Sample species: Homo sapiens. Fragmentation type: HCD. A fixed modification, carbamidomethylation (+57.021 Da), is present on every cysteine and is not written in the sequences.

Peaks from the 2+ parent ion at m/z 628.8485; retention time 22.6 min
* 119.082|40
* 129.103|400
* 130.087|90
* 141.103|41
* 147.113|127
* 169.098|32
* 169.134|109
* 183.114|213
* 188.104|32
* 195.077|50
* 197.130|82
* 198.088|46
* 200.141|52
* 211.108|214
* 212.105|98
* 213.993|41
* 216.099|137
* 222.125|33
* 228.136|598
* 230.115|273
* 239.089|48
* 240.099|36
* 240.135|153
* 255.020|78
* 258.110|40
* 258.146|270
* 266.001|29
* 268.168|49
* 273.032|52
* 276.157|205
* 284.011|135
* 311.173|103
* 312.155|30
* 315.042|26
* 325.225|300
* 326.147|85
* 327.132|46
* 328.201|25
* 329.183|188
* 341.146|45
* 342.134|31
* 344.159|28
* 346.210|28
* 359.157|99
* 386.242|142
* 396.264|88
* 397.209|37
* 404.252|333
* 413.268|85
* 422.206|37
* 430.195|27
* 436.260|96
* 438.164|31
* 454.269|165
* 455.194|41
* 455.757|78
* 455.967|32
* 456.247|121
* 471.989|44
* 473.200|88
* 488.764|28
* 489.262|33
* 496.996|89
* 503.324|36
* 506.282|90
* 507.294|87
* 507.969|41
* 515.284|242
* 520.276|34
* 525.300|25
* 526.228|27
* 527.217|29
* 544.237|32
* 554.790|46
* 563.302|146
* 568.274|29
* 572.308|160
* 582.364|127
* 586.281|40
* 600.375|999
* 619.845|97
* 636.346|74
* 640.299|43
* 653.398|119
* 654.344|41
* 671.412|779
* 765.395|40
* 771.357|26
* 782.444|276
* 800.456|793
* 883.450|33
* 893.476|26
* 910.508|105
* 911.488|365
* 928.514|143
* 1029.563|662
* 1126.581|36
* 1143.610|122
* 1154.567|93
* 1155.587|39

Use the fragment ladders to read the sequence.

Precursor: m/z 628.8485; charge: 2+; neutral mass: 1255.682 Da.

y series (read from the C-terminus; start 19.018, water plus a proton):
y1 147.113: +128.095 = K
y2 276.157: +129.044 = E
y3 404.252: +128.095 = K
y4 503.324: +99.072 = V
y5 600.375: +97.051 = P
y6 671.412: +71.037 = A
y7 800.456: +129.044 = E
y8 928.514: +128.058 = Q
y9 1029.563: +101.049 = T
y10 1143.610: +114.047 = N
Final y -> MH+: 113.08 = L/I

Beginning at a proton (1.007), read the b ions from the N-terminus:
b2 228.136: +227.129 = a mass that would fit A + R, or L/I + N, or Q + V
b3 329.183: +101.047 = T
b5 586.281: +257.098 = a mass that would fit A + W, or C(+57.02) + P, or E + Q

Peptide: INTQEAPVKEK | calculated mass: 1255.677 Da. Caveat: nothing in these steps tells L from I.

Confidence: very high, 99%
Ion assignments: y5 = 600.375, y7 = 800.456, y6 = 671.412, y9 = 1029.563, b2 = 228.136, y1-H2O = 129.103, y8-NH3 = 911.488, y3 = 404.252, PVK internal = 325.225, y7-H2O = 782.444, TQ internal = 230.115, y2-H2O = 258.146, y9(2+) = 515.284, b2-NH3 = 211.108, y2 = 276.157, b3 = 329.183, PVKE internal = 454.269, y10(2+) = 572.308, y10-H2O(2+) = 563.302, y8 = 928.514, y3-H2O = 386.242, NT internal = 216.099, y5-H2O = 582.364, y1 = 147.113, y10 = 1143.610, y8-NH3(2+) = 456.247, y6-H2O = 653.398, PV-CO internal = 169.134, y8-H2O = 910.508, b3-H2O = 311.173, TQE internal = 359.157, TQ-H2O internal = 212.105, p-H2O(2+) = 619.845, y9-H2O(2+) = 506.282, y1-NH3 = 130.087, APVK internal = 396.264, NTQE internal = 473.200, NTQ-H2O internal = 326.147, PV internal = 197.130, y8-H2O(2+) = 455.757, a2 = 200.141, APV internal = 268.168, NT-H2O internal = 198.088, TQE-H2O internal = 341.146, b6-NH3 = 640.299, AP-CO internal = 141.103, b5 = 586.281, QE internal = 258.110, EAPV internal = 397.209, y10-NH3 = 1126.581, QE-H2O internal = 240.099, y4 = 503.324, AP internal = 169.098, NT-CO internal = 188.104, b3-NH3 = 312.155, b5-H2O = 568.274, NTQ internal = 344.159, TQEA internal = 430.195